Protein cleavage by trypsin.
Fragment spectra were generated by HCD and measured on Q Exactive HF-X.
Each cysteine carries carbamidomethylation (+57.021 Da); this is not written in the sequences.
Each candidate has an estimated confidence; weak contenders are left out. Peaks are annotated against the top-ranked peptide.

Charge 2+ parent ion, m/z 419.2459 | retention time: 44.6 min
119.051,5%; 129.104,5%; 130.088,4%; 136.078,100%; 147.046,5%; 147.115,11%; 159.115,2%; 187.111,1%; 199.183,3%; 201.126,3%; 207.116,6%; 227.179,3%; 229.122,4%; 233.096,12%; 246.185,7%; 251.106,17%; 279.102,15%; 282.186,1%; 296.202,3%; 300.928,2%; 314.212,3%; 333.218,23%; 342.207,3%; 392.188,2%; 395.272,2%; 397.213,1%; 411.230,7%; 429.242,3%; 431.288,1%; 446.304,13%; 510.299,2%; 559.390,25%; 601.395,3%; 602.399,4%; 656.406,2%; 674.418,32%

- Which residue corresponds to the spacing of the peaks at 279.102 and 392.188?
  Observed 113.086, residue mass 113.084, matched to leucine or isoleucine (L/I).

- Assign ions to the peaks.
  y(1)-H2O (129.104) | y(1)-NH3 (130.088) | imm Y (136.078) | y(1) (147.115) | int SV-CO (159.115) | int SV (187.111) | int LI-CO (199.183) | int IS (201.126) | int LI (227.179) | int DL (229.122) | y(2) (246.185) | a(2) (251.106) | b(2) (279.102) | int LIS-H2O (296.202) | int LIS (314.212) | y(3) (333.218) | int DLI (342.207) | b(3) (392.188) | int DLIS (429.242) | y(4) (446.304) | y(5) (559.390) | y(6)-H2O (656.406) | y(6) (674.418)

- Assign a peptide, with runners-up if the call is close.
  YDLISVK
Probability: 99%
Alternatives: n/a

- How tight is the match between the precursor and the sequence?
  Calc. m/z 419.2395, error +15.4 ppm.

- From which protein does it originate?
  Uncharacterized protein (CNY62_07170, A0A1D2LSZ7, Brochothrix thermosphacta), residues 212 to 218 (shared; other genes: 1).